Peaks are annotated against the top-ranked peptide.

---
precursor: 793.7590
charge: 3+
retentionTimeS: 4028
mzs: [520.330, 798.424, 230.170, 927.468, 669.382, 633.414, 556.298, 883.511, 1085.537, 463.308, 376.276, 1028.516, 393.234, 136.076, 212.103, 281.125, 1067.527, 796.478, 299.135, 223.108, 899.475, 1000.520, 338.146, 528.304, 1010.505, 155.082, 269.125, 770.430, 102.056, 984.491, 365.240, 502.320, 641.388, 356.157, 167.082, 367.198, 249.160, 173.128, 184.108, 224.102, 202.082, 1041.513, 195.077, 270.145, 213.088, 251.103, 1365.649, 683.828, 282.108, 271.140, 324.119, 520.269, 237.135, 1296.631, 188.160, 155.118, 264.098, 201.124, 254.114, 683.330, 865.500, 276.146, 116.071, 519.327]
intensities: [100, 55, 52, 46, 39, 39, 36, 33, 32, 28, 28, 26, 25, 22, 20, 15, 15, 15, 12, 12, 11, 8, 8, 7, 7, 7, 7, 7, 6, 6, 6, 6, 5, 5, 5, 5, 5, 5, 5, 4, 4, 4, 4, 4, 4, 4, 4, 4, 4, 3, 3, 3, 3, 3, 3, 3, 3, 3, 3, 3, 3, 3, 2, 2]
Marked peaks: 102.056 [E immonium], 136.076 [Y immonium], 155.082 [internal GP], 173.128 [internal SI-CO], 184.108 [internal PN-CO], 201.124 [internal SI], 202.082 [internal NS], 212.103 [internal PN], 223.108 [internal SY-CO], 230.170 [cleaved tag], 251.103 [internal SY], 269.125 [internal GPN], 281.125 [internal PNS-H2O], 299.135 [internal PNS], 356.157 [internal GPNS], 365.240 [a1], 376.276 [y1], 393.234 [b1], 463.308 [y2], 502.320 [y3-H2O], 520.330 [y3], 528.304 [a2], 556.298 [b2], 633.414 [y4], 641.388 [a3], 669.382 [b3], 770.430 [a4], 796.478 [y5], 798.424 [b4], 865.500 [y6-H2O], 883.511 [y6], 899.475 [a5], 927.468 [b5], 1000.520 [a6], 1010.505 [b6-H2O], 1028.516 [b6], 1067.527 [b7-H2O], 1085.537 [b7], 1296.631 [b9], 1365.649 [b10-H2O]
Potential peptides: {"[TMT6plex]-YYLEETGPNSISYLGSK[TMT6plex]": "firm"}
PTMs: a TMT 6/10/11-plex tag on the N-terminus and a TMT 6/10/11-plex tag on K17
Molecular formula: C103[13C]8H169N21[15N]2O34
Calculated mass: 2378.2411 Da
Mass error: +5.9 ppm
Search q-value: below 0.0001
Protein: Malonyl-CoA decarboxylase, mitochondrial (Mlycd, Q99J39)
Protein positions: 455-471

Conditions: Organism of origin: Mus musculus. Sample details: material: skeletal muscle. The enzyme used for digestion was trypsin. The instrument used was Q Exactive HF.